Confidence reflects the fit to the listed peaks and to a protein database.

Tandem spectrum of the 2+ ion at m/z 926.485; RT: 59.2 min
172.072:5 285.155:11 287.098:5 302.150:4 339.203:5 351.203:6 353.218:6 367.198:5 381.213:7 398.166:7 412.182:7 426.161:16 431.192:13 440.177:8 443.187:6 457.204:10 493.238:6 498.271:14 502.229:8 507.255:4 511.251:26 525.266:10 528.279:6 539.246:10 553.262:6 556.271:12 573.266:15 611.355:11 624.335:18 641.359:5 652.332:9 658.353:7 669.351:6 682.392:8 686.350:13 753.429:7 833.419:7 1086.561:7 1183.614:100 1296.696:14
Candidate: VGDGNLLPGFEAALFGFK
Assignment confidence: 99%
Close rivals: -
Chemical formula: C88H130N20O24
Matched intensity: 66%
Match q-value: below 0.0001
Neutral mass: 1850.955 Da
Stretches of unproven order: V1-N5, G9-E11, G16-K18
Peak assignments: 172.072 is internal GN, 285.155 is internal GNL, 287.098 is internal DGN, 302.150 is internal PGF, 351.203 is y3, 426.161 is b5-NH3, 431.192 is internal PGFE, 443.187 is b5, 498.271 is y4, 502.229 is internal PGFEA, 528.279 is a6, 539.246 is b6-NH3, 556.271 is b6, 573.266 is internal PGFEAA, 611.355 is y5, 641.359 is a7, 652.332 is b7-NH3, 669.351 is b7, 682.392 is y6, 753.429 is y7, 1086.561 is y10, 1183.614 is y11, 1296.696 is y12

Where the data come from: The peptides come from proteins digested with trypsin. Acquisition instrument: Q Exactive.